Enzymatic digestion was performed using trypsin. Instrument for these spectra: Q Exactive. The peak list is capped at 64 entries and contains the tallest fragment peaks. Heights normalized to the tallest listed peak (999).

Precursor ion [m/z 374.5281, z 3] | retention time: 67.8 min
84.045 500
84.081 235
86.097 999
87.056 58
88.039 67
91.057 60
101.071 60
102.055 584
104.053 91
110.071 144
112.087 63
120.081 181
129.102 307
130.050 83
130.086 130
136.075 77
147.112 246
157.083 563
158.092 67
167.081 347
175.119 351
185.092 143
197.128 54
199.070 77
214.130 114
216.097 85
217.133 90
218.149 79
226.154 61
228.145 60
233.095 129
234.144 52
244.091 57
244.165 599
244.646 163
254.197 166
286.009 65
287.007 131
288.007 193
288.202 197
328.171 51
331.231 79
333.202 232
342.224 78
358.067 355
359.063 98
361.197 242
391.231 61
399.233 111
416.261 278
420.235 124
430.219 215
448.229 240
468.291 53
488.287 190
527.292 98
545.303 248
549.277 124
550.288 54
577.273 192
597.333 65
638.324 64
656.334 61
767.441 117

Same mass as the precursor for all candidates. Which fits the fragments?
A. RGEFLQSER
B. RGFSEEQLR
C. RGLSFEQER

Choice B, RGFSEEQLR. Per candidate, the matched b and y ions number 2 for A, 8 for B and 2 for C.

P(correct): 99%
Ions assigned:
Imm-E-H2O 84.045
Imm-L/I 86.097
Imm-Q 101.071
Imm-E 102.055
Imm-R-NH3 112.087
Imm-F 120.081
y1-NH3 158.092
y1 175.119
b2 214.130
y2 288.202
a3 333.202
b3 361.197
y3-NH3 399.233
y3 416.261
a4 420.235
b4-H2O 430.219
b4 448.229
y4-H2O 527.292
y4 545.303
a5 549.277
b5 577.273
y5-H2O 656.334
Probable second peptide in the scan: INEGLEHLAK (3+, m/z 375.21): y1 147.112, y2 218.149, y3 331.231, y4 468.291, y5 597.333, y7 767.441